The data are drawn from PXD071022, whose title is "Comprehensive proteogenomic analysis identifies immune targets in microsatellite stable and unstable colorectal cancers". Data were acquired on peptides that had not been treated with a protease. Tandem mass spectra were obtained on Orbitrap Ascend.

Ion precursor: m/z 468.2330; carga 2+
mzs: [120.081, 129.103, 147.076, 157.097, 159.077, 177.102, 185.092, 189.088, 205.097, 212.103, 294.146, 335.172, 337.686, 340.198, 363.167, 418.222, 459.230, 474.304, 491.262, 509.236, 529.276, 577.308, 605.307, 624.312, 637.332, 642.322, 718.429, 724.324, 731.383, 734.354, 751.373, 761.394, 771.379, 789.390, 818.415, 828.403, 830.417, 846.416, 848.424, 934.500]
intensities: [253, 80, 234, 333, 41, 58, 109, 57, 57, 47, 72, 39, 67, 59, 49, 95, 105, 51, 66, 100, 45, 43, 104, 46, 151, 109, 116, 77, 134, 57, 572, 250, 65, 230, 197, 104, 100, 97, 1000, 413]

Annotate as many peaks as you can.
m/z 147.08: y2 +GA
m/z 294.15: y3 +F
m/z 509.24: y6 +TGG
m/z 637.33: y7 +K
m/z 751.37: y8 +N
m/z 848.42: y9 +P
m/z 185.09: b2 +SP
m/z 642.32: b7
m/z 789.39: b8 +F
m/z 846.42: b9 +G
m/z 734.35: y8-NH3
m/z 830.42: y9-H2O
m/z 624.31: b7-H2O
m/z 771.38: b8-H2O
m/z 828.40: b9-H2O
m/z 157.10: a2
m/z 761.39: a8
m/z 818.42: a9
m/z 459.23: parent-H2O^2
m/z 159.08: int TG
m/z 177.10: int GF-CO
m/z 205.10: int GF
m/z 212.10: int PN
m/z 340.20: int PNK
m/z 363.17: int TGGF
m/z 120.08: imm F

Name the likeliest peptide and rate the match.
SPNKTGGFGA
Confidence in the match: 0.99

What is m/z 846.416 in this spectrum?
The signal at m/z 846.416 corresponds to b9, namely the first 9 residues (SPNKTGGFG), charge 1+.

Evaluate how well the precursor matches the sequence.
The calculated m/z comes out at 468.2327, for an error of +0.6 ppm.

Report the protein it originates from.
Nuclear pore complex protein Nup214 (NUP214, P35658), residues 1963 to 1972.

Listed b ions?
b2, b7, b8 and b9.